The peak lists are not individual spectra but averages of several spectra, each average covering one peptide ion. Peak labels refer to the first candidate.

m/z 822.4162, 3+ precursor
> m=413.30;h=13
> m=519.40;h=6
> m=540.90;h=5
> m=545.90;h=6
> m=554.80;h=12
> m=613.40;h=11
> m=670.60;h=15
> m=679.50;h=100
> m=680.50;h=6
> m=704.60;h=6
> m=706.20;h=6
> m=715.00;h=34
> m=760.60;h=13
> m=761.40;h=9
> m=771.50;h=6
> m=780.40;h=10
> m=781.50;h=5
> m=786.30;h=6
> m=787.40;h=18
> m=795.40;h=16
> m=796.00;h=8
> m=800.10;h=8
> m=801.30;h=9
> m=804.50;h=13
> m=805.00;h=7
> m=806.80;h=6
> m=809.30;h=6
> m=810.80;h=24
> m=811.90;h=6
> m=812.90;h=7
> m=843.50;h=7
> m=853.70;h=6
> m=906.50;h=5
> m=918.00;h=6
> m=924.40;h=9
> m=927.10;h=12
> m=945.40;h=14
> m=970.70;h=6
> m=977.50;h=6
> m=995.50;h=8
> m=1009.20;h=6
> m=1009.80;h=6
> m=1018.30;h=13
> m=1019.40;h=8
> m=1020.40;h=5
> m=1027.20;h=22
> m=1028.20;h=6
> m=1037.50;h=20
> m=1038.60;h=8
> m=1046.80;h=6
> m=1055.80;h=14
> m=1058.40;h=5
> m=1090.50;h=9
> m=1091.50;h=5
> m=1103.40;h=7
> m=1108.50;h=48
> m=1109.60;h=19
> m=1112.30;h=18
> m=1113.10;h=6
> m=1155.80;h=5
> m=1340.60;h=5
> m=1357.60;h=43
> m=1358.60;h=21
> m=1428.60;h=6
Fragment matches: y4+ (413.30); y6+ +SL (613.40); y9+ +NAM(ox) (945.40); y10+ +L (1058.40); y13+ +PSD (1357.60); y13++ (679.50); y14+ +A (1428.60); y14++ (715.00); y15++ +L (771.50); y16++ +G (800.10); y17++ +S (843.50); b7+ (780.40); b9+ +SG (924.40); b10+ +L (1037.50); b10++ (519.40); b11+ +A (1108.50); b11++ (554.80); b14++ +PSD (704.60); b17++ +LNA (853.70); b18++ +M(ox) (927.10); b19++ +S (970.70); b20++ +L (1027.20); b21++ +G (1055.80); b22++ +L (1112.30); b23++ +S (1155.80); y13-NH3+ (1340.60); b9-H2O+ (906.50); b11-H2O+ (1090.50); y7+ or b15++ (760.60); b7+ 13C (781.50); b10+ 13C (1038.60); b11-H2O+ 13C (1091.50); b11+ 13C (1109.60); y13+ 13C (1358.60)
Candidate: EHLSSLISGLAPSDLNAM(ox)SLGLSH
Match confidence: 0.99
Other contenders: none close
Modifications: oxidation on M18
Elemental formula: C105H173N29O37S
Species: Schizosaccharomyces pombe

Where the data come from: Source organism: Schizosaccharomyces pombe. Acquired with CID fragmentation. MS2 resolution: low (0.5 m/z tolerance).